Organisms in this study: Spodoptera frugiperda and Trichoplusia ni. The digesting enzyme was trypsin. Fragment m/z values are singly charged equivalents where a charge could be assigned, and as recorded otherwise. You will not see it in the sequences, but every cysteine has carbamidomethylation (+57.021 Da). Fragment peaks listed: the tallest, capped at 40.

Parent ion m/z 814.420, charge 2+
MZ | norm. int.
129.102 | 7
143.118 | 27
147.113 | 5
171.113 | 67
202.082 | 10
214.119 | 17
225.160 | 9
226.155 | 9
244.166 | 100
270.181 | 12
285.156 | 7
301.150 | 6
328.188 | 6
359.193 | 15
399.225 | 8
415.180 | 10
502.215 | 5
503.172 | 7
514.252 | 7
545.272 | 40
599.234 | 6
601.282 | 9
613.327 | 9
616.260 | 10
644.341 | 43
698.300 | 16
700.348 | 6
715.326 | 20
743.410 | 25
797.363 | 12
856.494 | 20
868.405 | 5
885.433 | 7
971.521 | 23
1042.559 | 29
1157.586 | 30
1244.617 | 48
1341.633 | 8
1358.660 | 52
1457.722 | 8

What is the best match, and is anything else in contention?
VAVNSDADLVVWDPK, 99%

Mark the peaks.
129.102 y1-H2O, 143.118 a2, 147.113 y1, 171.113 b2, 202.082 int(NS), 214.119 int(VN), 226.155 y2-H2O, 244.166 y2, 270.181 b3, 285.156 int(AVN), 301.150 int(VNS), 328.188 int(DLV), 359.193 y3, 399.225 int(ADLV), 415.180 int(DADL), 545.272 y4, 644.341 y5, 743.410 y6, 856.494 y7, 868.405 b9-NH3, 885.433 b9, 971.521 y8, 1042.559 y9, 1157.586 y10, 1244.617 y11, 1341.633 y12-NH3, 1358.660 y12, 1457.722 y13

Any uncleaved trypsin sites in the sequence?
Missed sites: 0.

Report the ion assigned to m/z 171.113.
m/z 171.113 is identified as b2, representing the first 2 residues (VA), charge 1+.

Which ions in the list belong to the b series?
b2, b3 and b9.